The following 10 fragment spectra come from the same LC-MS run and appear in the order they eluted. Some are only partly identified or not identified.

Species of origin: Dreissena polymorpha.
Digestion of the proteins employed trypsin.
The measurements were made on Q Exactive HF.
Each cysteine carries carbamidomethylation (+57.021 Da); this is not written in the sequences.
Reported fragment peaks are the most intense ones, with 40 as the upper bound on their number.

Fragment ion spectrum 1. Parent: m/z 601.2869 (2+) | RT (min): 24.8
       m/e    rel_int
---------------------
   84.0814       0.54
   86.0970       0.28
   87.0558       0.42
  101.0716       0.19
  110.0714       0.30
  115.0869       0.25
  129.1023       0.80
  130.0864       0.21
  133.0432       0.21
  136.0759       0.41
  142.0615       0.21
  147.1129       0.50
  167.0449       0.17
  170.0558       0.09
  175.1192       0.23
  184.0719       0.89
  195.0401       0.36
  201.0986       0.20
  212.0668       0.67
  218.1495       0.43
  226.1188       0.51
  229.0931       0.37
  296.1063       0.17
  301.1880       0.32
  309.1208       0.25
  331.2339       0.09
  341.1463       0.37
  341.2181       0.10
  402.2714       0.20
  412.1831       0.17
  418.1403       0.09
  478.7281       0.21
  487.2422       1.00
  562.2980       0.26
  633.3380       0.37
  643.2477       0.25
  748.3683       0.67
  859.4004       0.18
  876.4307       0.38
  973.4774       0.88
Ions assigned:
147.11 y1 +K
218.15 y2 +A
331.23 y3 +L
402.27 y4 +A
562.30 y5 +C
633.34 y6 +A
748.37 y7 +D
876.43 y8 +Q
973.48 y9 +P
487.24 y9^2
229.09 b2 +NN
129.10 y1-H2O
130.09 y1-NH3
859.40 y8-NH3
478.73 y9-NH3^2
212.07 b2-NH3
309.12 b3-NH3
87.06 a1
201.10 a2
226.12 internal-PQ
341.15 internal-PQD
412.18 internal-PQDA
418.14 internal-DACA
643.25 internal-PQDACA
84.08 imm. K-NH3
86.10 imm. L/I
101.07 imm. Q
133.04 imm. C(cam)
Rank 1: NNPQDACALAK
Conf.: very high, 99%

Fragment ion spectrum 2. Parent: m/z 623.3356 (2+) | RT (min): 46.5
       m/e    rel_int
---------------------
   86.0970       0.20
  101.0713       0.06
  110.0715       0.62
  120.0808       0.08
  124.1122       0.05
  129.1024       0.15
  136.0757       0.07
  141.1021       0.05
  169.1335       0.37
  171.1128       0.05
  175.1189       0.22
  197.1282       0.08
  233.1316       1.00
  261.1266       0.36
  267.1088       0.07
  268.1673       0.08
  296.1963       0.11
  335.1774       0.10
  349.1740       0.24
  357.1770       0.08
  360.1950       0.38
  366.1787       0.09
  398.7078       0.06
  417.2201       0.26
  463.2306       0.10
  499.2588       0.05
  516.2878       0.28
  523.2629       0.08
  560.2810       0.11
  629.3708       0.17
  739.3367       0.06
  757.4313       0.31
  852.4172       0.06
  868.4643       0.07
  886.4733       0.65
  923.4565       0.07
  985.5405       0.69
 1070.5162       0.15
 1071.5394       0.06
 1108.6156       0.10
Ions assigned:
175.12 y1 +R
417.22 y4 +GGQ
516.29 y5 +V
629.37 y6 +I
757.43 y7 +Q
985.54 y9 +VE
261.13 b2 +M[Oxidation]I
360.20 b3 +V
886.47 b8
499.26 y5-NH3
197.13 b2-CH4SO
296.20 b3-CH4SO
868.46 b8-H2O
233.13 a2
357.18 internal-VEQ
86.10 imm. L/I
101.07 imm. Q
Rank 1: M[Oxidation]IVEQIVGGQR
Conf.: moderate, 80%
Other possibilities: M[Oxidation]IVEQIGVGQR - very low, 20%
Further peaks fit a co-eluting peptide: HEVPPHVFAITDNAYR (3+, m/z 622.65): b2 267.11, b3 366.18, b4 463.23, y4 523.26, b5 560.28, y6 739.34, y7 852.42, y8 923.46

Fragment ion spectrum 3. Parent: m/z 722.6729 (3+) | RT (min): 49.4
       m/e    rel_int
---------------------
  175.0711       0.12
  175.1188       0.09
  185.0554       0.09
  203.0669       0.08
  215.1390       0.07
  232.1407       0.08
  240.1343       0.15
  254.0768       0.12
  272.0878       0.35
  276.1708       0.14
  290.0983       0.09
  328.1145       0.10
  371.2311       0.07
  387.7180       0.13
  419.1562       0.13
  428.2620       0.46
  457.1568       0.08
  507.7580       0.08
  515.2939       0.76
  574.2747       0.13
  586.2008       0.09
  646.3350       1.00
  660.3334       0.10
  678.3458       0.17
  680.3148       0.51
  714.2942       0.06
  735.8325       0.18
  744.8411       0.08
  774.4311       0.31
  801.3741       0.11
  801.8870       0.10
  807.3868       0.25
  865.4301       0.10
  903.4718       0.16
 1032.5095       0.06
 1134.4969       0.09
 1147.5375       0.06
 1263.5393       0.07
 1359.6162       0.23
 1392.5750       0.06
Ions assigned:
175.12 y1 +R
232.14 y2 +G
428.26 y4 +PV
515.29 y5 +S
646.34 y6 +M
774.43 y7 +K
387.72 y7^2
903.47 y8 +E
1032.51 y9 +E
1147.54 y10 +D
574.27 y10^2
1359.62 y12 +PD
680.31 y12^2
744.84 y13^2 +E
801.37 y14^2 +L
865.43 y15^2 +K
203.07 b2 +DS
290.10 b3 +S
678.35 b6 +FKL
807.39 b7 +E
1134.50 b10 +PDD
1263.54 b11 +E
1392.58 b12 +E
507.76 y9-H2O^2
735.83 y13-H2O^2
185.06 b2-H2O
272.09 b3-H2O
419.16 b4-H2O
660.33 b6-H2O
175.07 a2
276.17 internal-FK
328.11 internal-PDD
371.23 internal-KLE
457.16 internal-EPDD
586.20 internal-PDDEE
714.29 internal-PDDEEK
Rank 1: DSSFKLEPDDEEKMSPVGR
Conf.: very high, 99%

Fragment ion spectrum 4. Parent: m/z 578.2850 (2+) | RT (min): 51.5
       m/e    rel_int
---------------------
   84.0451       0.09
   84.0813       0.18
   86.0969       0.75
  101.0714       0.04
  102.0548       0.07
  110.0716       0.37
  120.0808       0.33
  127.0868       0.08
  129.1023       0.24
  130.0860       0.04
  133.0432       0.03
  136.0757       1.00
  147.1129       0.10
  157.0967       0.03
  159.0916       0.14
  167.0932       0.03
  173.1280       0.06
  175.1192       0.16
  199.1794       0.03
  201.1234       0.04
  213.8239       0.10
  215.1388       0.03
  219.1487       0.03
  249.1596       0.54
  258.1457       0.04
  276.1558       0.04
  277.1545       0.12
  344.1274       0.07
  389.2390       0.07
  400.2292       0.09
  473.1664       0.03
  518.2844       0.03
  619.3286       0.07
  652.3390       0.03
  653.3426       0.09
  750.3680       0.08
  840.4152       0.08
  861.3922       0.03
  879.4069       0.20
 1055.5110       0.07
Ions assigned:
147.11 y1 +K
276.16 y2 +E
389.24 y3 +I
518.28 y4 +E
619.33 y5 +T
750.37 y6 +M
879.41 y7 +E
277.15 b2 +YL
129.10 y1-H2O
130.09 y1-NH3
258.15 y2-H2O
861.39 y7-H2O
249.16 a2
84.05 imm. E-H2O
84.08 imm. K-NH3
86.10 imm. L/I
102.05 imm. E
136.08 imm. Y
Rank 1: YLEMTEIEK
Conf.: very high, 99%

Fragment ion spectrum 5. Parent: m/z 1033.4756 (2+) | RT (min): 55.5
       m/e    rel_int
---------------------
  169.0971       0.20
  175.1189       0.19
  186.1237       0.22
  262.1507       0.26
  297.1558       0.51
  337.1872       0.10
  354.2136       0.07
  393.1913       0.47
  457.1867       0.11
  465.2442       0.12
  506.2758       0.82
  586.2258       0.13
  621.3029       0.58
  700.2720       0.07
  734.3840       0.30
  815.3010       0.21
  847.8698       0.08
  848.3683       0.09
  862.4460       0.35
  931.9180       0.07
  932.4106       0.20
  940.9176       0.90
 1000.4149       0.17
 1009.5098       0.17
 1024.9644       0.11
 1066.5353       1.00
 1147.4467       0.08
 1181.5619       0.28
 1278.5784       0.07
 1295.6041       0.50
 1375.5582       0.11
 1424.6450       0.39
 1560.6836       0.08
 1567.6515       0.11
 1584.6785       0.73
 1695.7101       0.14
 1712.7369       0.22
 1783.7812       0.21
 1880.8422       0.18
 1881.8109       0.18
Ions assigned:
175.12 y1 +R
262.15 y2 +S
393.19 y3 +M
506.28 y4 +I
621.30 y5 +D
734.38 y6 +I
862.45 y7 +Q
1009.51 y8 +F
1066.54 y9 +G
1181.56 y10 +D
1295.60 y11 +N
1424.65 y12 +E
1584.68 y13 +C
1712.74 y14 +Q
1783.78 y15 +A
1880.84 y16 +P
940.92 y16^2
186.12 b2 +GK
354.21 b4 +PA
1000.41 b9
1560.68 b14
1278.58 y11-NH3
1567.65 y13-NH3
1695.71 y14-NH3
847.87 y14-H2O^2
931.92 y16-H2O^2
932.41 y16-NH3^2
169.10 b2-NH3
337.19 b4-NH3
465.24 b5-NH3
1024.96 parent-NH3^2
297.16 internal-PAQ
457.19 internal-PAQC
586.23 internal-PAQCE
700.27 internal-PAQCEN
848.37 y14-H2O^2 iso1
Rank 1: GKPAQCENDGFQIDIMSR
Conf.: very high, 99%

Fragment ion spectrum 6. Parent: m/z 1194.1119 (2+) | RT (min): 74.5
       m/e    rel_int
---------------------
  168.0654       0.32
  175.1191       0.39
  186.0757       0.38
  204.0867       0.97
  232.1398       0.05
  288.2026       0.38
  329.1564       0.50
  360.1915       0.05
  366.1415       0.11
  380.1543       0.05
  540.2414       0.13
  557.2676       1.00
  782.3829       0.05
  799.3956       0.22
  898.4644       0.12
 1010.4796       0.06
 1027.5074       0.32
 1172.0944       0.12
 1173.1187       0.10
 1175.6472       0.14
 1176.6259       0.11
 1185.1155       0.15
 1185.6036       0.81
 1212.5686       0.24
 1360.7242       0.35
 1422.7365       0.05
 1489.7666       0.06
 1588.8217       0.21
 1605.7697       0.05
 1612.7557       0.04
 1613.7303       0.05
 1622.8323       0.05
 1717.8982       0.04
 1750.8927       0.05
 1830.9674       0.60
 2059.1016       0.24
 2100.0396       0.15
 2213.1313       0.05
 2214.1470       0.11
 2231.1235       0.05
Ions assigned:
175.12 y1 +R
288.20 y2 +L
1175.65 y10
1360.72 y12 +GQ
1489.77 y13 +E
1588.82 y14 +V
1717.90 y15 +E
1830.97 y16 +L
2059.10 y18 +LD
2231.12 y20 +GD
329.16 b3 +RGD
557.27 b5 +LD
799.40 b7 +LE
898.46 b8 +V
1027.51 b9 +E
1212.57 b11 +GQ
1422.74 b13 +PL
1622.83 b15 +SL
1750.89 b16 +Q
2100.04 b19 +GYE
2213.13 b20 +L
540.24 b5-NH3
782.38 b7-NH3
1010.48 b9-NH3
1185.12 parent-H2O^2
1185.60 parent-NH3^2
2214.15 b20 iso1
Rank 1: RGDLDLEVEGQPLSLQGYELR
Conf.: very high, 99%

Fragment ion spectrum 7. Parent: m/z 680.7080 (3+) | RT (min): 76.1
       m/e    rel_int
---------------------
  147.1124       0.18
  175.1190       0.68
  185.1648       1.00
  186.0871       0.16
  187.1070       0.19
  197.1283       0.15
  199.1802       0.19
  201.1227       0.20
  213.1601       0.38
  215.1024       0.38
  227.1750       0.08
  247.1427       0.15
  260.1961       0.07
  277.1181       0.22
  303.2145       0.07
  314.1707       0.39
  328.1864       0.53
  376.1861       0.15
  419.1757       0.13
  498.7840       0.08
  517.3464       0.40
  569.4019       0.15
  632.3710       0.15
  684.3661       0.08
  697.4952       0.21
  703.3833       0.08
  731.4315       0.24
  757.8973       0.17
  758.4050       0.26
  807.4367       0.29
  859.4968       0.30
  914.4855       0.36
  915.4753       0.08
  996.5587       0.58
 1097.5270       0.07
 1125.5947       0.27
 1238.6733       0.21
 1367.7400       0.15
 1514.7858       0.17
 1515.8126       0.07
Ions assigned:
175.12 y1 +R
303.21 y2 +K
517.35 y4 +TL
632.37 y5 +D
731.43 y6 +V
859.50 y7 +Q
996.56 y8 +H
498.78 y8^2
1125.59 y9 +E
1238.67 y10 +L
1367.74 y11 +E
684.37 y11^2
1514.79 y12 +F
757.90 y12^2
807.44 y13^2 +V
914.49 y15^2 +DV
213.16 b2 +LV
328.19 b3 +D
185.16 a2
187.11 internal-VD-CO
215.10 internal-VD
247.14 internal-VF
277.12 internal-FE
314.17 internal-VDV
376.19 internal-VFE
758.41 y12^2 iso1
Rank 1: LVDVVFELEHQVDTLKR
Conf.: very high, 99%

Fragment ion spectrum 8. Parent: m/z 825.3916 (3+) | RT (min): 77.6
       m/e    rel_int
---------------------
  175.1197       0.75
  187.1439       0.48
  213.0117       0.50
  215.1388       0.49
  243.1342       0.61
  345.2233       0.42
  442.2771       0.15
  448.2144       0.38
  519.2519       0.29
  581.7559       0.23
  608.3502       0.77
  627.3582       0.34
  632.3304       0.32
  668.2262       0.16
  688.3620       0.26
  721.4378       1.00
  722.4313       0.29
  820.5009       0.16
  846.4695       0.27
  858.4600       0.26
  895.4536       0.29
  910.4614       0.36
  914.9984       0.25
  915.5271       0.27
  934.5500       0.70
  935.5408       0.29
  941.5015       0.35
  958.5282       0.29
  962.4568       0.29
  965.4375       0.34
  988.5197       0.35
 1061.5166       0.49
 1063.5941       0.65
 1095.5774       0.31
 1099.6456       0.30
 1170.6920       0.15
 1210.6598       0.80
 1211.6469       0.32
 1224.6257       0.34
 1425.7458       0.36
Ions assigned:
175.12 y1 +R
608.35 y5
721.44 y6 +I
820.50 y7 +V
934.55 y8 +N
1063.59 y9 +E
1210.66 y10 +F
1425.75 y12 +SQ
Rank 1: QGSCNCGATLSQFENVISAFKR
Conf.: high, 90%

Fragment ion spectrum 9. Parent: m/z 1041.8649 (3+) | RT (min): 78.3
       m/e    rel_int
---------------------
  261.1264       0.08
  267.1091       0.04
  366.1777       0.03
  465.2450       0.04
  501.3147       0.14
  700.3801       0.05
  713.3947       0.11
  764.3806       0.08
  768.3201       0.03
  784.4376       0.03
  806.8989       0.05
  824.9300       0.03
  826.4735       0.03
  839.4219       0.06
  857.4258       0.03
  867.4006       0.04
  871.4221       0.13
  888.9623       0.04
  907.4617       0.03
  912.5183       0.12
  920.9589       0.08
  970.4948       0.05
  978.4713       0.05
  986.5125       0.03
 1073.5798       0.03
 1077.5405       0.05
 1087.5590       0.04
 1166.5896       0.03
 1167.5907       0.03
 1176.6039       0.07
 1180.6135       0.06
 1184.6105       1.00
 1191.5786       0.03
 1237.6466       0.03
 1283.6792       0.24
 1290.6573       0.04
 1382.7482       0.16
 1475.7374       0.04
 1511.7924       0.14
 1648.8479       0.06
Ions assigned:
501.31 y4
713.39 y6 +PD
826.47 y7 +L
986.51 y8 +C
1087.56 y9 +T
1184.61 y10 +P
1283.68 y11 +V
1382.75 y12 +V
1511.79 y13 +E
1648.85 y14 +H
824.93 y14^2
1180.61 y20^2
261.13 b2 +LM[Oxidation]
764.38 b6
1073.58 b9 +PLV
1475.74 b12 +DTW
806.90 b13^2 +H
871.42 b14^2 +E
920.96 b15^2 +V
970.49 b16^2 +V
1166.59 y10-H2O
1167.59 y10-NH3
700.38 b6-CH4SO
267.11 internal-HE
366.18 internal-HEV
465.25 internal-HEVV
Rank 1: LM[Oxidation]FNKNPLVDTWHEVVPTCLPDVNLR
Conf.: very high, 99%

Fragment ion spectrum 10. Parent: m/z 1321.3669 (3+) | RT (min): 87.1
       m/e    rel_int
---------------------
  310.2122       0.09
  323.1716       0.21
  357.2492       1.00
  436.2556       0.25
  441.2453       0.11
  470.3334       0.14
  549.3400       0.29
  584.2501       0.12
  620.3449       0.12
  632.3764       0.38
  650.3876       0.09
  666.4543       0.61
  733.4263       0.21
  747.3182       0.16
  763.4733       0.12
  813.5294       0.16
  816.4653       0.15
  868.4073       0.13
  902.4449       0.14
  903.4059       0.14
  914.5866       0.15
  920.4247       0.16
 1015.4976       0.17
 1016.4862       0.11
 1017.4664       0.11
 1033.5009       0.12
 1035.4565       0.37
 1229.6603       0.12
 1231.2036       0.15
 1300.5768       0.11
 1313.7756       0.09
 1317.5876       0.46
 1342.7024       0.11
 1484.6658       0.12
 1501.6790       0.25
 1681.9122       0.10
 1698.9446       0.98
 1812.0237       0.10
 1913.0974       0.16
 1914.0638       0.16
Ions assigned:
357.25 y3 +PLK
470.33 y4 +I
666.45 y6 +PV
813.53 y7 +F
1313.78 y12
1698.94 y16
1812.02 y17 +L
1231.20 y23^2
441.25 b5
920.42 b9
1035.46 b10 +D
1317.59 b13 +PGQ
1501.68 b15 +PS
1681.91 y16-NH3
584.25 b6-NH3
747.32 b7-NH3
903.41 b9-NH3
1300.58 b13-NH3
310.21 internal-PVI
323.17 internal-PPQ
436.26 internal-PPQL
549.34 internal-PPQLI
650.39 internal-PPQLIT
Rank 1: GVGNLCYGVDPGQPSPPQLITLPSNSANTLTFPVIPLK
Conf.: high, 90%